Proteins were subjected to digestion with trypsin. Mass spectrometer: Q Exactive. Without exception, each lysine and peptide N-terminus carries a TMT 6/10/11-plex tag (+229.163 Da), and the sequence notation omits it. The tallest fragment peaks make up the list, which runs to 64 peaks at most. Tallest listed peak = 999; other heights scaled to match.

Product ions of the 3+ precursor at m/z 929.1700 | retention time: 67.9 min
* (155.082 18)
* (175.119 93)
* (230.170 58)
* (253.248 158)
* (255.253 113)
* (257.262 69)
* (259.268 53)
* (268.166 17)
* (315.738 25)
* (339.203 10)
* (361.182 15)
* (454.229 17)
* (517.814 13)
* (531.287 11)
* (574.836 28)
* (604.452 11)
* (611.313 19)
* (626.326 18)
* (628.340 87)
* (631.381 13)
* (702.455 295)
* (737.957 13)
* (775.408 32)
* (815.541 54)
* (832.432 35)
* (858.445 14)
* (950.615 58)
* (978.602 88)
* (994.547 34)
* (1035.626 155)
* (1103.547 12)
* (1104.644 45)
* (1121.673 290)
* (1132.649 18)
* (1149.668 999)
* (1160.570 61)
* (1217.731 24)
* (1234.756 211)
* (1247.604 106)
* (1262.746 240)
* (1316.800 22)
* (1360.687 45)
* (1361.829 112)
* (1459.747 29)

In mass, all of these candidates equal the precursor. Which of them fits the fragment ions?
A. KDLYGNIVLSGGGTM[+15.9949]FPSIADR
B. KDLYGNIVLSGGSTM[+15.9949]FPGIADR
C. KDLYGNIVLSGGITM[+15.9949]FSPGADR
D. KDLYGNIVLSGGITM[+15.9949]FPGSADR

Option B. Matched b and y fragment ions: 10 for A, 13 for B, 10 for C and 10 for D.

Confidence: secure, 99%
Peak identities:
155.082  int PG
175.119  y1
230.170  whole tag
268.166  int PGI
339.203  int PGIA
361.182  y3
454.229  int PGIAD
531.287  y5
611.313  y6-NH3
628.340  y6
702.455  b2
737.957  b9 2+
775.408  y7
815.541  b3
858.445  y8-CH4SO
978.602  b4
1035.626  b5
1103.547  y11-CH4SO
1121.673  a6
1132.649  b6-NH3
1149.668  b6
1160.570  y12-CH4SO
1234.756  a7
1247.604  y13-CH4SO
1262.746  b7
1360.687  y14-CH4SO
1361.829  b8
1459.747  y15-CH4SO